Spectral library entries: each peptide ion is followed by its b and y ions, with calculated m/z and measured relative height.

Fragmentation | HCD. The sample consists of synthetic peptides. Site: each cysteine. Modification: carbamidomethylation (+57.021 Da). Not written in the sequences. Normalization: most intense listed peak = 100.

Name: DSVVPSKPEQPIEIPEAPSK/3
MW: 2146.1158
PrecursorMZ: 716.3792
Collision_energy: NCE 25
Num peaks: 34
147.11 1 y1
203.07 4 b2
234.14 1 y2
302.13 33 b3
314.67 2 y6^2
331.20 5 y3
371.21 1 y7^2
401.20 18 b4
402.23 4 y4
498.26 1 b5
531.28 1 y5
534.27 1 b10^2
540.80 10 y10^2
582.80 1 b11^2
628.33 18 y6
639.34 1 b12^2
669.35 1 y12^2
703.86 1 b13^2
717.88 2 y13^2
741.41 5 y7
781.92 2 y14^2
825.44 2 y15^2
870.46 12 y8
873.97 100 y16^2
923.50 18 y17^2
939.48 1 b9
973.04 2 y18^2
983.54 1 y9
1067.54 5 b10
1080.59 8 y10
1208.65 1 y11
1406.72 1 b13
1434.75 5 y13
1519.80 1 b14

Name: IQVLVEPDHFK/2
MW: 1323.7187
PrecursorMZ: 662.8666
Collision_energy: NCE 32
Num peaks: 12
147.11 14 y1
242.15 100 b2
294.18 8 y2
341.22 51 b3
431.24 14 y3
454.30 4 b4
546.27 2 y4
643.32 31 y5
772.36 9 y6
871.43 17 y7
984.51 14 y8
1083.58 11 y9

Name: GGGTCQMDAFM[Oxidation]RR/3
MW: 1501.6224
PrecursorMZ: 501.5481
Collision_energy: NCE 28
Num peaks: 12
115.05 11 b2
172.07 6 b3
175.12 5 y1
273.12 6 b4
348.68 23 y5^2
406.20 8 y6^2
471.72 23 y7^2
535.75 41 y8^2
615.76 100 y9^2
666.29 28 y10^2
694.80 36 y11^2
696.36 9 y5

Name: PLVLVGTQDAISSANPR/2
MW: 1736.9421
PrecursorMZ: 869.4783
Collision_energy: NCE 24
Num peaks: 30
175.12 1 y1
211.14 31 b2
272.17 18 y2
310.21 58 b3
386.21 8 y3
423.30 66 b4
457.25 4 y4
522.36 47 b5
544.28 9 y5
579.39 10 b6
631.32 29 y6
658.33 6 y13^2
680.43 5 b7
714.88 5 y14^2
744.40 10 y7
764.41 7 y15^2
808.49 5 b8
815.44 11 y8
923.52 5 b9
930.46 18 y9
994.56 6 b10
1058.52 16 y10
1107.64 8 b11
1159.57 20 y11
1194.67 3 b12
1216.59 100 y12
1315.66 40 y13
1352.74 2 b14
1428.74 24 y14
1527.81 5 y15

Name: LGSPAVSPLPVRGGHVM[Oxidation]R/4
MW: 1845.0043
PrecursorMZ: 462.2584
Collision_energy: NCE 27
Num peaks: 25
171.11 25 b2
175.12 6 y1
258.14 18 b3
342.19 9 y9^3
355.20 9 b4
412.23 25 y11^3
421.22 2 y3
426.23 7 b5
441.24 28 y12^3
464.25 3 y8^2
474.27 3 y13^3
497.95 2 y14^3
508.96 10 b16^3
512.78 100 y9^2
525.30 6 b6
530.30 75 y15^3
559.31 3 y16^3
569.32 12 y10^2
612.34 1 b7
617.85 83 y11^2
661.36 81 y12^2
709.39 1 b8
710.90 36 y13^2
746.41 21 y14^2
794.94 5 y15^2

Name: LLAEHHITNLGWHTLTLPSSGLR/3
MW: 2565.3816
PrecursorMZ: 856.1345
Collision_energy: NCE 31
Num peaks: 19
175.12 30 y1
591.34 31 y11^2
600.33 18 b11^2
616.34 100 y6
684.38 6 y12^2
701.37 8 b6
729.43 32 y7
761.90 26 b13^2
812.42 31 b14^2
826.45 9 y15^2
830.47 70 y8
868.97 10 b15^2
915.50 16 b8
943.56 68 y9
1044.60 84 y10
1111.59 9 b20^2
1181.66 20 y11
1199.65 10 b11
1385.73 24 b12

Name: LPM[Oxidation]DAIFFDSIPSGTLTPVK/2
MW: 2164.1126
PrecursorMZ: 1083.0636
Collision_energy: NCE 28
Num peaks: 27
147.11 4 y1
211.14 4 b2
343.23 42 y3
358.18 2 b3
444.28 16 y4
473.21 13 b4
544.24 59 b5
557.37 3 y5
657.33 53 b6
715.43 3 y7
802.47 5 y8
804.40 16 b7
899.52 100 y9
904.48 4 y17^2
951.46 9 b8
1012.60 10 y10
1026.52 17 y19^2
1066.49 10 b9
1099.64 21 y11
1153.52 7 b10
1214.66 29 y12
1266.61 11 b11
1361.73 37 y13
1508.80 56 y14
1621.88 14 y15
1692.92 3 y16
1954.98 2 y18